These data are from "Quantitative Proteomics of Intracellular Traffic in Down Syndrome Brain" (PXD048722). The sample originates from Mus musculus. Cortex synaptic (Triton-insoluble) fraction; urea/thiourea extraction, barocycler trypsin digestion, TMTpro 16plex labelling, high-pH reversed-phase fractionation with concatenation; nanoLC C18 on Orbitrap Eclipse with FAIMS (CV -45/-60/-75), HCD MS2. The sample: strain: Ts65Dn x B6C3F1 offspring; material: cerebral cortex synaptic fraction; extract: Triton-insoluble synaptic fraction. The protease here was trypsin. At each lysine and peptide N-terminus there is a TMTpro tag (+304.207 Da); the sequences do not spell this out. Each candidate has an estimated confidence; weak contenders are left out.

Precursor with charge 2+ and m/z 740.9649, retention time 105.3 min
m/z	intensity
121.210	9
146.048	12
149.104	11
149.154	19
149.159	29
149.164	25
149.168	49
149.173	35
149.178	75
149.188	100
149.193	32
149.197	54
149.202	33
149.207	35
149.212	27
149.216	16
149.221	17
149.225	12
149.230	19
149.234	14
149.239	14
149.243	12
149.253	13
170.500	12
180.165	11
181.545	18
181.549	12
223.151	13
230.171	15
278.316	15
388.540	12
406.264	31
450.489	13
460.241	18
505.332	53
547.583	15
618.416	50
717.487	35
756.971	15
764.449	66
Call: TVIVPSEK
Confidence: 98%
Mods: only the fixed ones; Calculated monoisotopic mass: 1479.9158 Da; Matched intensity: 22%; Bond coverage: 4 of 7; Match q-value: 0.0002; Source protein: Rho GTPase-activating protein 21 (Arhgap21, Q6DFV3); Residues the ladder does not order: P5-K8
Fragment annotation: {"764.449": "y(4)", "505.332": "b(2)", "618.416": "b(3)", "717.487": "b(4)", "406.264": "b(1)"}